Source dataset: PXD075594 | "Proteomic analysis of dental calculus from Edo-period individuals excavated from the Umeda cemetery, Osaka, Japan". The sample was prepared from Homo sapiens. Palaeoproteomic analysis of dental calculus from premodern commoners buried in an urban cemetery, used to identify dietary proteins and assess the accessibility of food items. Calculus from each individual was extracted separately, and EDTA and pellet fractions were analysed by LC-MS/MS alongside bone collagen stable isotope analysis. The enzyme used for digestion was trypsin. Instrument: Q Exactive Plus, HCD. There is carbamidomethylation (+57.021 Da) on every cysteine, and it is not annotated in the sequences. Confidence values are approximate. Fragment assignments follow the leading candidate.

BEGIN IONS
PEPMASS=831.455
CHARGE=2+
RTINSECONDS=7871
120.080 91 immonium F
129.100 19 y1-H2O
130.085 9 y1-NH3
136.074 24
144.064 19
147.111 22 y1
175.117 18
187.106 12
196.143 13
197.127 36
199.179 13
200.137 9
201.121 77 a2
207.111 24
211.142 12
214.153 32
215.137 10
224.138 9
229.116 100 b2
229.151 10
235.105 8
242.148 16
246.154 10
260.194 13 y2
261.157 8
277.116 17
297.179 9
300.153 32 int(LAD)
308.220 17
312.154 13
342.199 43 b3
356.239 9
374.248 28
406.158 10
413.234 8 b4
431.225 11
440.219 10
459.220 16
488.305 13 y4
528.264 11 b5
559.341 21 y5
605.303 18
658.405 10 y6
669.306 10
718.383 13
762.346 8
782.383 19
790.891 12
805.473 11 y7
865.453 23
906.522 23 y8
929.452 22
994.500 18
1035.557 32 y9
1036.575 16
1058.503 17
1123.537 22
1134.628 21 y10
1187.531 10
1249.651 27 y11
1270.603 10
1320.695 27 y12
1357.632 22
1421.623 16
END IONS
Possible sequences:
1) N[Deamidated]LLADVETFVADILK 0.98
Mods: deamidation on N1
Elemental formula: C76H124N16O25
Theoretical neutral mass: 1660.8924 Da
Matched intensity: 47%
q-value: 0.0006
Organism: Homo sapiens